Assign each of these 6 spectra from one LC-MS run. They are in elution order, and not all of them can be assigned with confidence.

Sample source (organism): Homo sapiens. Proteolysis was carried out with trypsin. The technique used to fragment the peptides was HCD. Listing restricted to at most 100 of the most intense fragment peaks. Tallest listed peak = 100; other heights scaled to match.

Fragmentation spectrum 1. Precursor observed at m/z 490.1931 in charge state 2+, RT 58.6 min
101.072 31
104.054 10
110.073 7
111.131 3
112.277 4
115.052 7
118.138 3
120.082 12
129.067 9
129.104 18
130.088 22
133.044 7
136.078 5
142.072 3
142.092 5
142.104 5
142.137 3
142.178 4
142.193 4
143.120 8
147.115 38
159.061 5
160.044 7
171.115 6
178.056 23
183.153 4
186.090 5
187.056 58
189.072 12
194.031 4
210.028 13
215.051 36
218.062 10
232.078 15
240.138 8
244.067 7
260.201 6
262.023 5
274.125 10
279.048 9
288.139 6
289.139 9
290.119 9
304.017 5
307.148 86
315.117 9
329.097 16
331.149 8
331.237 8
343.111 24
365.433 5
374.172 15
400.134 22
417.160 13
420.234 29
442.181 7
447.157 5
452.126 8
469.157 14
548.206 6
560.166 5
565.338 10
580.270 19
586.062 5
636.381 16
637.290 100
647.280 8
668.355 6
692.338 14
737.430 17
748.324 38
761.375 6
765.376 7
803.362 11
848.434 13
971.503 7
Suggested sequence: C[+57.0215]AQ[-17.0265]GC[+57.0215]IC[+57.0215]K (confidence 0.75); else other (confidence 0.25)
Assigned peaks: y1-18 (129.104) | y1-17 (130.088) | a1 (133.044) | y1 (147.115) | b2 (232.078) | y2-18 (289.139) | y2-17 (290.119) | y2 (307.148) | a3 (315.117) | internal-Q[-17.0265]GC[+57.0215] (329.097) | internal-GC[+57.0215]I (331.149) | b3 (343.111) | b4 (400.134) | y3 (420.234) | internal-Q[-17.0265]GC[+57.0215]I (442.181) | b5 (560.166) | y4 (580.270) | y5 (637.290) | y6 (748.324)

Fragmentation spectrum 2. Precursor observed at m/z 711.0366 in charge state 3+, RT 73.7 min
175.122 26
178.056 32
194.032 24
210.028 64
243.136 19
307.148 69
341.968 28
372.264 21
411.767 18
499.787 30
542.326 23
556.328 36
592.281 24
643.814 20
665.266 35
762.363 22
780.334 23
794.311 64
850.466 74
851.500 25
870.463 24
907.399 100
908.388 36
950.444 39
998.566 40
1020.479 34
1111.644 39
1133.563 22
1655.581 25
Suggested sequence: LKKLEEEQIILEDQN[+0.9840]C[+57.0215]K (confidence 0.80); else LKKLEEEQIILEDQ[+0.9840]NC[+57.0215]K (confidence 0.10)
The doubt is over which residue is modified.
Assigned peaks, taking the likeliest candidate: internal-LE (243.136) | y2 (307.148) | b8^2+ (499.787) | b9^2+ (556.328) | y5 (665.266) | y6 (794.311) | y7 (907.399) | b8 (998.566) | y8 (1020.479) | b9 (1111.644) | y9 (1133.563)

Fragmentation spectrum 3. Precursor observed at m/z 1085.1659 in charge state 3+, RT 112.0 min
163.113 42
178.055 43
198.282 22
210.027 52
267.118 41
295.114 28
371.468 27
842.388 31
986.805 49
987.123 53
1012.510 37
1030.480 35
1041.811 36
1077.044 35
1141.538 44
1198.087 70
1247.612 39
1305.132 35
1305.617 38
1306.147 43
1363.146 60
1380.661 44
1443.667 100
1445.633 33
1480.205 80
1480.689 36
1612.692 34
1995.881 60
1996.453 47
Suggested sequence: MYSFDDVLEEGKRPPTMTVSEASYQSER at M+1 (confidence 0.60); else other (confidence 0.40)
Assigned peaks: a2 (267.118) | b2 (295.114) | y26^3+ (986.805) | y18^2+ (1012.510) | y20^2+ (1141.538) | y21^2+ (1198.087) | y22^2+ (1247.612) | y23^2+ (1305.132)

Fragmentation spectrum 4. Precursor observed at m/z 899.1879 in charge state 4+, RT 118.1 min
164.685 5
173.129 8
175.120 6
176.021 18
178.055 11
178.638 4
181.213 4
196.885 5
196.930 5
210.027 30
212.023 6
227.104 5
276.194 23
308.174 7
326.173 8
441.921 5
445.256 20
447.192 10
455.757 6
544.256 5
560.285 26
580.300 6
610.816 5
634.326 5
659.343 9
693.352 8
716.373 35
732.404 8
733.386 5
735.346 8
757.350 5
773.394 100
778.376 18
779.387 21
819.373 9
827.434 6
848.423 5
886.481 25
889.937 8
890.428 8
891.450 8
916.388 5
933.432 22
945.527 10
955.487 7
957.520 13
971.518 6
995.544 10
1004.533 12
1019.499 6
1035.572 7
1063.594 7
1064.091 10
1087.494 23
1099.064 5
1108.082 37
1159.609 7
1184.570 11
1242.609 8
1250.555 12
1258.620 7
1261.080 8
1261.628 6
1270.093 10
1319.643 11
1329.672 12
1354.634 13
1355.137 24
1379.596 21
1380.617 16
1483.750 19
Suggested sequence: no peptide assigned

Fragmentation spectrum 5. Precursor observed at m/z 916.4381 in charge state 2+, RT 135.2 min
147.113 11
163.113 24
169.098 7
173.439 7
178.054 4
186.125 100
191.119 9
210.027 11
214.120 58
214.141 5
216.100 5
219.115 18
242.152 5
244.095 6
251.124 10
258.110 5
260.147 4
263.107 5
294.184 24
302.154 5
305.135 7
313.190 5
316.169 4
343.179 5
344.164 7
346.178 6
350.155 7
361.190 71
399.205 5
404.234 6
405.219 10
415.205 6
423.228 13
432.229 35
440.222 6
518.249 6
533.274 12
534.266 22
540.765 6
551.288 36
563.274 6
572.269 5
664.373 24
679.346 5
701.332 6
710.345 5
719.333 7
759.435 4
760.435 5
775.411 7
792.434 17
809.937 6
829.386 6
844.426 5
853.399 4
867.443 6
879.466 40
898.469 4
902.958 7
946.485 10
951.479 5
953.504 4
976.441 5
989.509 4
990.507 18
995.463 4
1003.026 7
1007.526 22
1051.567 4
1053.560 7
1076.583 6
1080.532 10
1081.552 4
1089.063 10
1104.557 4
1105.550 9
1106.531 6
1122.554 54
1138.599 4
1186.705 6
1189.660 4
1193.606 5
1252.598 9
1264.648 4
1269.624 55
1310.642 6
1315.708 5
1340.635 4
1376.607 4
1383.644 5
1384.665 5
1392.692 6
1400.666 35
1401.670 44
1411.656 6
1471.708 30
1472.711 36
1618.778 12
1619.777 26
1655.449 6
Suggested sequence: NVFAMFDQSQIQEFK (confidence 0.99)
Assigned peaks: y1 (147.113) | a2 (186.125) | internal-FA-28 (191.119) | b2 (214.120) | internal-QS (216.100) | internal-FA (219.115) | internal-QI (242.152) | internal-DQ (244.095) | internal-QE (258.110) | internal-FD (263.107) | y2 (294.184) | b3-18 (343.179) | b3-17 (344.164) | internal-FAM (350.155) | b3 (361.190) | a4 (404.234) | y3-18 (405.219) | b4-17 (415.205) | y3 (423.228) | b4 (432.229) | y4-18 (533.274) | y4-17 (534.266) | y4 (551.288) | b5 (563.274) | y5 (664.373) | b6 (710.345) | y6-17 (775.411) | y6 (792.434) | y7 (879.466) | y8-18 (989.509) | y8-17 (990.507) | y8 (1007.526) | y9 (1122.554) | y10-17 (1252.598) | y10 (1269.624) | y11-17 (1383.644) | y11 (1400.666) | y11 isotope (1401.670) | y12 (1471.708) | y12 isotope (1472.711) | y13 (1618.778)

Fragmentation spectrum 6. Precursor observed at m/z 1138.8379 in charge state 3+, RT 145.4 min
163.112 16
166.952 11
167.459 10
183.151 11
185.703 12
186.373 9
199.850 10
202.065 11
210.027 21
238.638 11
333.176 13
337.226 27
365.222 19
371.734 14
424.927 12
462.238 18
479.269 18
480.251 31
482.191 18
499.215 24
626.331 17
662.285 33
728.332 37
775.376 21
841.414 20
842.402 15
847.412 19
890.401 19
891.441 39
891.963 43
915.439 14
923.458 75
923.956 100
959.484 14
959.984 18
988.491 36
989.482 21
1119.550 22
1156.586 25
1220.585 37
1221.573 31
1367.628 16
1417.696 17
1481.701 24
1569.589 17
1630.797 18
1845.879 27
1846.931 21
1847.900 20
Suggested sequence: NPTDEYLEGMMSEAPGPINFTMFLTM[+15.9949]FGEK at M+1 (confidence 0.50); else N[+0.9840]PTDEYLEGMMSEAPGPINFTMFLTM[+15.9949]FGEK (confidence 0.35)
Deamidation and a 13C precursor both add about 1 Da.
Assigned peaks, taking the likeliest candidate: y3 (333.176) | internal-PGPI (365.222) | y4-18 (462.238) | y4 (480.251) | internal-PGPINF (626.331) | y6 (728.332) | y7 (841.414) | y16^2+ (923.458) | y16^2+ isotope (923.956) | y8 (988.491) | y9 (1119.550) | y10-64 (1156.586) | y10 (1220.585) | y11 (1367.628) | y12-64 (1417.696) | y12 (1481.701) | y16 (1845.879)